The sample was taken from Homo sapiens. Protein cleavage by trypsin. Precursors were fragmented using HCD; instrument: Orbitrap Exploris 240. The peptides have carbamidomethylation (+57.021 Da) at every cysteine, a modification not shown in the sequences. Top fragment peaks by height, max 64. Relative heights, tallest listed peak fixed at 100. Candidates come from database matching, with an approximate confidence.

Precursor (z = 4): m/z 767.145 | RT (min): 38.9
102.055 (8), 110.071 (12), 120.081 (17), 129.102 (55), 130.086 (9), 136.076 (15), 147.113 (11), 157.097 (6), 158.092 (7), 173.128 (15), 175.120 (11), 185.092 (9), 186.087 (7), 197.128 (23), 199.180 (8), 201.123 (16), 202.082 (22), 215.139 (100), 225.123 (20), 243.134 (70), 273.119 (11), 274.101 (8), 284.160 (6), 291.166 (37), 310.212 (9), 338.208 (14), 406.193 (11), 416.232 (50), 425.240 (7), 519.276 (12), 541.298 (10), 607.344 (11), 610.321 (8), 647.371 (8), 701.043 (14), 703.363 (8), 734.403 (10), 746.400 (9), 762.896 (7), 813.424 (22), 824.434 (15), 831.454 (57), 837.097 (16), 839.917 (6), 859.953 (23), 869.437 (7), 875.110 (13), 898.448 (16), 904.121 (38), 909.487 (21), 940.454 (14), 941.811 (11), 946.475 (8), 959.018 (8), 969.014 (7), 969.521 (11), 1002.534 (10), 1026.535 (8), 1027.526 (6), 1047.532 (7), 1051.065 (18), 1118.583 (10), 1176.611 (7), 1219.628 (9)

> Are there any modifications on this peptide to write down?
Modifications to report: none.

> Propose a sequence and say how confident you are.
* ELISNASDALDKIRYESLTDPSKLDSGK [firm]

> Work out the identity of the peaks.
| m/z | ion |
|---|---|
| 102.06 | a1 |
| 129.10 | y1-H2O |
| 130.09 | y1-NH3 |
| 136.08 | immonium Y |
| 147.11 | y1 |
| 157.10 | PS-CO internal |
| 158.09 | NA-CO internal |
| 173.13 | IS-CO internal |
| 185.09 | PS internal |
| 186.09 | NA internal |
| 201.12 | IS internal |
| 202.08 | SN internal |
| 215.14 | a2 |
| 225.12 | b2-H2O |
| 243.13 | b2 |
| 273.12 | SNA internal |
| 274.10 | ASD internal |
| 291.17 | y3 |
| 338.21 | b3-H2O |
| 406.19 | y4 |
| 416.23 | y8^2+ |
| 425.24 | b4-H2O |
| 519.28 | y5 |
| 541.30 | PSKLD internal |
| 610.32 | b6-H2O |
| 647.37 | y6 |
| 734.40 | y7 |
| 762.90 | precursor-NH3^4+ |
| 813.42 | y22^3+ |
| 831.45 | y8 |
| 837.10 | y23^3+ |
| 839.92 | y15-NH3^2+ |
| 875.11 | y24^3+ |
| 904.12 | y25^3+ |
| 941.81 | y26^3+ |
| 946.48 | y9 |
| 969.01 | y17^2+ |
| 969.52 | y17^2+ isotope |
| 1026.54 | y18^2+ |
| 1047.53 | y10 |
| 1118.58 | y20^2+ |
| 1219.63 | y22^2+ |

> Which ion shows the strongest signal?
m/z 215.139: a2, the first 2 residues (EL), charge 1+, minus CO.

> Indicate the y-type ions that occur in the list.
y1, y3, y4, y5, y6, y7, y8, y9, y10, y17, y18, y20, y22, y23, y24, y25 and y26.